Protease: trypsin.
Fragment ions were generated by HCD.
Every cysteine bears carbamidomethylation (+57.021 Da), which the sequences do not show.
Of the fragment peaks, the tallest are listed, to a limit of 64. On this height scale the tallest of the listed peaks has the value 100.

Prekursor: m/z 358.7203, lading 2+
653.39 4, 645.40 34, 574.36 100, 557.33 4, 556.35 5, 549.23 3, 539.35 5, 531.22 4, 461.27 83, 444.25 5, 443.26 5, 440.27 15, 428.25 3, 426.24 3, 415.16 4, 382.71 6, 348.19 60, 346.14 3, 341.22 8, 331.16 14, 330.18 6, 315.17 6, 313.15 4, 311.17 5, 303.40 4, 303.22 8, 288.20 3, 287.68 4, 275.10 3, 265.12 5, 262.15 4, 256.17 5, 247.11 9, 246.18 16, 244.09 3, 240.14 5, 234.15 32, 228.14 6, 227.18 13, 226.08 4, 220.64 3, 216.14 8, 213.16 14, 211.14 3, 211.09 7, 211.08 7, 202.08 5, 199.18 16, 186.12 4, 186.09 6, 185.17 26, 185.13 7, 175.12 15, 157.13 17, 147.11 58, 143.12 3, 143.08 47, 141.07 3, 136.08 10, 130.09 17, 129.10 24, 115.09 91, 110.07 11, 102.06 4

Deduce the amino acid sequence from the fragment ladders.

The 2+ precursor ion, m/z 358.7203, has neutral mass 715.426 Da.

y series, read from the C-terminus, beginning at water plus a proton (19.018):
y1 147.11: +128.09 = K
y2 234.15: +87.04 = S
y3 348.19: +114.04 = N
y4 461.27: +113.08 = L/I
y5 574.36: +113.09 = L/I
y6 645.40: +71.04 = A
Delta mass, final y ion to intact peptide (MH+): 71.03 = A

b ions read from the N-terminal end; the starting point is a proton (1.007):
b2 143.08: +142.07 = a gap consistent with A + A
b3 256.17: +113.09 = L/I

The matched peptide is AALLNSK, calculated mass 715.423 Da. The ladders do not distinguish L from I.

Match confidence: confident
Peak identities:
mz,ion
115.09,a2+
129.10,y1-H2O+
130.09,y1-NH3+
143.08,b2+
147.11,y1+
157.13,int(AL-CO)
185.13,int(AL)
199.18,int(LL-CO)
202.08,int(NS)
216.14,y2-H2O+
227.18,int(LL)
228.14,int(LN)
234.15,y2+
256.17,b3+
287.68,y5++
315.17,int(LNS)
330.18,y3-H2O+
331.16,y3-NH3+
341.22,int(LLN)
348.19,y3+
428.25,int(LLNS)
443.26,y4-H2O+
444.25,y4-NH3+
461.27,y4+
556.35,y5-H2O+
557.33,y5-NH3+
574.36,y5+
645.40,y6+